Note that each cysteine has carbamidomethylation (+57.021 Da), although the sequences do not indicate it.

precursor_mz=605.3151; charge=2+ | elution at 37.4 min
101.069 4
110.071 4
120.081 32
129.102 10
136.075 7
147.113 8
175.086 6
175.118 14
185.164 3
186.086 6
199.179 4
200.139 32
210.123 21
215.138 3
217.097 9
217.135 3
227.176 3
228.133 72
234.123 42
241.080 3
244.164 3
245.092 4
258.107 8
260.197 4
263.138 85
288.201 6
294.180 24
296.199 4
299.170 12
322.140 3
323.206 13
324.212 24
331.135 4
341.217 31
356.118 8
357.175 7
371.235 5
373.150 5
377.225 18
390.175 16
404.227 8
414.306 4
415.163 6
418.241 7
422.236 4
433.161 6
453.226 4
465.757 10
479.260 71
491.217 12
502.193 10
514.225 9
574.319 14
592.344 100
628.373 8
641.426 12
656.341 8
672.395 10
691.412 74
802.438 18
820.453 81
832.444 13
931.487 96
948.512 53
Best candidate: NFQEVLGQFK [0.99]
Modified residues: none | Formula: C56H84N14O16 | Calculated mass: 1208.6190 Da | Mass error: -2.7 ppm | Backbone bonds with an ion: 8 of 9 | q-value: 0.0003 | Neutral mass: 1208.616 Da | Order not fixed by the main ion series: N1-F2
Assignments: 147.113 -> y1; 294.180 -> y2; 422.236 -> y3; 479.260 -> y4; 592.344 -> y5; 691.412 -> y6; 820.453 -> y7; 948.512 -> y8; 390.175 -> b3; 129.102 -> y1-H2O; 404.227 -> y3-H2O; 802.438 -> y7-H2O; 931.487 -> y8-NH3; 465.757 -> y8-H2O++; 245.092 -> b2-NH3; 373.150 -> b3-NH3; 502.193 -> b4-NH3; 234.123 -> a2; 186.086 -> int(GQ); 258.107 -> int(QE); 299.170 -> int(LGQ); 357.175 -> int(QEV); 101.069 -> Imm-Q; 120.081 -> Imm-F

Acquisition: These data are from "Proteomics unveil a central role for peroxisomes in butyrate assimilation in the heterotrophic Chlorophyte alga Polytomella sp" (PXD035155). The sample was prepared from Polytomella sp. SAG 198.80. The digest was prepared with trypsin. Source instrument: Q Exactive HF.